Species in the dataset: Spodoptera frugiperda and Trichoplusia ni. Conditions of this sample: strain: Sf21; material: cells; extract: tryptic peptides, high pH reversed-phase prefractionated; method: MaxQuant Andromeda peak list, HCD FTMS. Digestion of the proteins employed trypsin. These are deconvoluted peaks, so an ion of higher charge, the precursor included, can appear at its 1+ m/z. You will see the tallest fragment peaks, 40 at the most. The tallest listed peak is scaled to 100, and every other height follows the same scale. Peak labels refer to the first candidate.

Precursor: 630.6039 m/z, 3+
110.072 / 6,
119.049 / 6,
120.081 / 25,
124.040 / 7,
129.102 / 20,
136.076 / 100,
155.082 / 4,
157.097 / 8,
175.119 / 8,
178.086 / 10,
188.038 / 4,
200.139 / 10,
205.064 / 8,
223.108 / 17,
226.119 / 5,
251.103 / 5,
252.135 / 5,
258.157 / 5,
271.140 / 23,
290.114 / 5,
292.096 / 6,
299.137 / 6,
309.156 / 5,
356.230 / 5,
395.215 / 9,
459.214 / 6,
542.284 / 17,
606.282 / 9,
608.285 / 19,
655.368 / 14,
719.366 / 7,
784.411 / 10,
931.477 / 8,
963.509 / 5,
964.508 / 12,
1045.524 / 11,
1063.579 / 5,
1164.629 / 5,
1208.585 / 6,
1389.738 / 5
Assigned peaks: y1+ +R = 175.119, y3+ +HM(+15.99) = 459.214, y4+ +F = 606.282, y5+ +I = 719.366, b2+ +YS = 251.103, y2-CH4SO+ = 258.157, y3-CH4SO+ = 395.215, y4-CH4SO+ = 542.284, y5-CH4SO+ = 655.368, y6-CH4SO+ = 784.411, y7-CH4SO+ = 931.477, y8-CH4SO+ = 1045.524, y9-CH4SO+ = 1208.585, b3-H2O+ = 290.114, a2+ = 223.108, internal GM(+15.99) = 205.064, internal SGM(+15.99) = 292.096, imm H = 110.072, imm F = 120.081, imm Y = 136.076
Top hit: YSGM(+15.99)YYNFEIFHM(+15.99)R
Probability: 0.90
Formula: C87H116N20O24S2; Precursor error: -0.7 ppm; Cleavages seen: 5 of 13; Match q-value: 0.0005; Residues whose order the peaks leave open: Y1-S2, G3-E9, H12-M13